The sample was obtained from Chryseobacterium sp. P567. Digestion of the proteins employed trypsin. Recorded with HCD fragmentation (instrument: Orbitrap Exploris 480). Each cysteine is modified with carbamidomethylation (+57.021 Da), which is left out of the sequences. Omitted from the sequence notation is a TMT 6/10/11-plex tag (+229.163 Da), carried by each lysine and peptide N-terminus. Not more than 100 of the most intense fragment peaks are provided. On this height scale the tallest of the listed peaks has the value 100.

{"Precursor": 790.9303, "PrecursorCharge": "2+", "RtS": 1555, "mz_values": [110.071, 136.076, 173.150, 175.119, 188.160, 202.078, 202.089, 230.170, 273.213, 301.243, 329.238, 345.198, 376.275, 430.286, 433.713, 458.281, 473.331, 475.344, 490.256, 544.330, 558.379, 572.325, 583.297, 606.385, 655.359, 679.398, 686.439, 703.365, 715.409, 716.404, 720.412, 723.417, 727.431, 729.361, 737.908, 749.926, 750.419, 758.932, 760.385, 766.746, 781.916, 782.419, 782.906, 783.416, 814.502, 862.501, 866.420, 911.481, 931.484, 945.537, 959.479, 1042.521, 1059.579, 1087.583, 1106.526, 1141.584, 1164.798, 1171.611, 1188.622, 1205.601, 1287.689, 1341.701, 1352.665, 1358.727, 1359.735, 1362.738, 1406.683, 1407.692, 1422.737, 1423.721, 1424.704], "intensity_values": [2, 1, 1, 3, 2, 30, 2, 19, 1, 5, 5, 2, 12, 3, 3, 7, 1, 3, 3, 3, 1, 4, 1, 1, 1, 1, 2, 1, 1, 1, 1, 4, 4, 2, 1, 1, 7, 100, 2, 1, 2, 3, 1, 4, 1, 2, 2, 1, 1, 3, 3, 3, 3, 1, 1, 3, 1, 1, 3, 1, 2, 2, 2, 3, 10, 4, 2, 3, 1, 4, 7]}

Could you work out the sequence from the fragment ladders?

The precursor is at m/z 790.9303, its charge is 2+, and its neutral mass is 1579.846 Da.

The b-ion series, read from the N-terminus, with a start of 1.007 (one proton):
b1 329.238: +328.231 = V with the terminal +229.16
b2 458.281: +129.043 = E
b3 572.325: +114.044 = N
b4 703.365: +131.040 = M
b5 760.385: +57.020 = G
b7 959.479: +199.094 = a gap that may be A + Q (this step gives no order)
b8 1106.526: +147.047 = M(+15.99)
How far from the last b ion to MH+ minus water? 456.32 = a gap that may be K(+229.16) + V (this step gives no order)

These singly charged ions give only part of the sequence: VENMG[199.094]M(ox)[456.32].

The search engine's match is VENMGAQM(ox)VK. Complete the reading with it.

AQ weighs 199.096, for the gap of 199.094.
VK(tmt) weighs 456.326, for the gap of 456.32.
Calculated mass 1579.847 Da; observed 1579.846 Da.

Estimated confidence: 85%
Next best: VENM(ox)GAQMVK, probability 15%
Ions assigned, taking the likeliest candidate: 230.17 (tag ion); 301.24 (a1); 329.24 (b1); 376.28 (y1); 430.29 (a2); 458.28 (b2); 475.34 (y2); 544.33 (a3); 558.38 (y3-64); 572.33 (b3); 686.44 (y4-64); 703.37 (b4); 758.93 (parent-64^2+); 760.39 (b5); 782.42 (parent-17^2+); 814.50 (y6-64); 931.48 (a7); 945.54 (y7-64); 959.48 (b7); 1042.52 (b8-64); 1059.58 (y8-64); 1106.53 (b8); 1141.58 (b9-64); 1188.62 (y9-64)